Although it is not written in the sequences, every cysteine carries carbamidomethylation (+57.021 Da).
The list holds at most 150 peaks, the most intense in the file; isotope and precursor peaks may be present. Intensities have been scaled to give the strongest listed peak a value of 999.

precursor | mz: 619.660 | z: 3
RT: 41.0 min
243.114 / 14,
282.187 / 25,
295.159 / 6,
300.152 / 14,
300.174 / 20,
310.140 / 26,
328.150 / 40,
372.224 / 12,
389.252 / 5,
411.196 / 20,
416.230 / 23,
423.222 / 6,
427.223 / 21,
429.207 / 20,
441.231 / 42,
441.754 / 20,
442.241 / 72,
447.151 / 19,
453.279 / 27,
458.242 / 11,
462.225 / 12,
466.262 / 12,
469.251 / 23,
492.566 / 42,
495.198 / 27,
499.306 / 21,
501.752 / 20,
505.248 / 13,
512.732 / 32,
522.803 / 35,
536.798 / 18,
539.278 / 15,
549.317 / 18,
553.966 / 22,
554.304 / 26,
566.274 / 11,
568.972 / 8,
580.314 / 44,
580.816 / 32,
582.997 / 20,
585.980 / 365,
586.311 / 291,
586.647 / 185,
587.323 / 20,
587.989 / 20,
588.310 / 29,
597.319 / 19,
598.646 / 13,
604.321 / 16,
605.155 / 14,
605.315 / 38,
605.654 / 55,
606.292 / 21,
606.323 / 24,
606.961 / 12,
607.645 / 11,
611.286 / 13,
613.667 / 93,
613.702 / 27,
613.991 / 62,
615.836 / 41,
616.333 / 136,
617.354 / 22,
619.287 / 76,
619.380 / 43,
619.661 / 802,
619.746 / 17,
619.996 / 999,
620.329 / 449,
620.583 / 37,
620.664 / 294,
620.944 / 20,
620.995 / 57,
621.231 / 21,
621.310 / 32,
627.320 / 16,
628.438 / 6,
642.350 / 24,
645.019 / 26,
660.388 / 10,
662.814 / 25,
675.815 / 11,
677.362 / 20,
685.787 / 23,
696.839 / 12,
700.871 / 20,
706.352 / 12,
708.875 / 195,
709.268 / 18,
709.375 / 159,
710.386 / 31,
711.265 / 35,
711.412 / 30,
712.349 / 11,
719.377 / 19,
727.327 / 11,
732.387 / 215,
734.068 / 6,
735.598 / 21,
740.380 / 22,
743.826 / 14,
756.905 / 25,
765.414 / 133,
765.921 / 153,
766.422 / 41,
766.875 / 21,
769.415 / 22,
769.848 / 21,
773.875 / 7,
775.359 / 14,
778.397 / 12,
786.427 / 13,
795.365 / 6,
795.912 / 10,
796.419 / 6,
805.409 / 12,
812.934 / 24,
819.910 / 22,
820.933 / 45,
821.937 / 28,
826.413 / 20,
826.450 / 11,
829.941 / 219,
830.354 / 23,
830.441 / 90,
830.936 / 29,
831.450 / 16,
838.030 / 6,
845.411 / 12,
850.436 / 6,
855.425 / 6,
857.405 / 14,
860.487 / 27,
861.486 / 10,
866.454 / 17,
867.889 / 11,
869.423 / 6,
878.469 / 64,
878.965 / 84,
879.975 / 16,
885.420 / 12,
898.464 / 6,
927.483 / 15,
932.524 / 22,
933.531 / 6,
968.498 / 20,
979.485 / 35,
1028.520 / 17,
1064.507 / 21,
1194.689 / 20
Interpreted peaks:
a3	300.152
y5-H2O 2+	300.174
b3-H2O	310.140
b3	328.150
y3-NH3	372.224
y3	389.252
b4-H2O	423.222
b4	441.231
y8 2+	466.262
y9 2+	522.803
b10-H2O 2+	554.304
y10 2+	580.314
y10 2+ iso1	580.816
y15 3+	585.980
y15 3+ iso1	586.311
y15 3+ iso2	586.647
parent-H2O 3+	613.667
parent-NH3 3+	613.991
y11 2+	615.836
y5	617.354
parent 3+	619.661
parent 3+ iso1	619.996
parent 3+ iso2	620.329
parent 3+ iso3	620.664
b5	627.320
y12 2+	708.875
y12 2+ iso1	709.375
y6	732.387
y13-NH3 2+	756.905
y13 2+	765.414
y13 2+ iso1	765.921
y13 2+ iso2	766.422
b7-H2O	795.365
y14-H2O 2+	820.933
y14 2+	829.941
y14 2+ iso1	830.441
y14 2+ iso2	830.936
y7	860.487
y7 iso1	861.486
y15 2+	878.469
y15 2+ iso1	878.965
b9-H2O	979.485
Candidates:
1. TPELWADLAKDDITLR (confidence 0.99)
Modifications: none | Monoisotopic mass: 1855.9680 Da | From protein: Sulfite reductase (Ferredoxin) (NU08_1104, A0A444W3W2) | Residues whose order the peaks leave open: D12-I13, T14-R16

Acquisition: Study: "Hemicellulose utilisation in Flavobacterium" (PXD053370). Sample species: Flavobacterium sp. F52. Sample details: strain: DSM2064 (UW101); material: whole cells; medium: minimal A medium with xyloglucan. Enzyme used for proteolysis: trypsin. The mass spectrometer was Orbitrap Fusion.